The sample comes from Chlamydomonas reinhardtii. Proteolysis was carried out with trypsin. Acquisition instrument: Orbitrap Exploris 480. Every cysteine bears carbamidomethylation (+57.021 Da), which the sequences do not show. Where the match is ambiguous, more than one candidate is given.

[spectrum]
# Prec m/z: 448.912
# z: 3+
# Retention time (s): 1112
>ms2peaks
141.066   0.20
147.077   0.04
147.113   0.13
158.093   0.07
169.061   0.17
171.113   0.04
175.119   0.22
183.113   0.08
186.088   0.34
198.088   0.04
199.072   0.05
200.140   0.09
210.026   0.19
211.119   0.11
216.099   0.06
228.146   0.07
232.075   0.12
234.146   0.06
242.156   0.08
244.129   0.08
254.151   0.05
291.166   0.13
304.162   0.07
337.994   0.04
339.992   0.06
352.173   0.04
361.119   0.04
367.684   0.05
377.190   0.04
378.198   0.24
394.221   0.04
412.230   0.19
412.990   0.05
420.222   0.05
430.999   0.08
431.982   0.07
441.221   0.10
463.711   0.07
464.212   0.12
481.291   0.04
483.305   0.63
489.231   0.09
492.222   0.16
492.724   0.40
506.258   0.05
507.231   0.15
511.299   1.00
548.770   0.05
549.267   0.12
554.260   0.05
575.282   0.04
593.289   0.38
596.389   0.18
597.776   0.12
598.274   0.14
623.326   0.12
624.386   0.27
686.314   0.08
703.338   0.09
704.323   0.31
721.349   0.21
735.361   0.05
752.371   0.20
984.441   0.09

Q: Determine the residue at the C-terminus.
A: Lysine, K.

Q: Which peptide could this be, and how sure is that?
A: ARPSVIQSQSGSK - firm, 99%

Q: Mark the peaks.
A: 147.113: y1, 211.119: b2-NH3, 228.146: b2, 234.146: y2, 291.166: y3, 352.173: y7-H2O++, 378.198: y4, 394.221: b4-H2O, 412.230: b4, 483.305: a5, 489.231: y5-NH3, 506.258: y5, 511.299: b5, 575.282: y6-H2O, 593.289: y6, 596.389: a6, 624.386: b6, 703.338: y7-H2O, 704.323: y7-NH3, 721.349: y7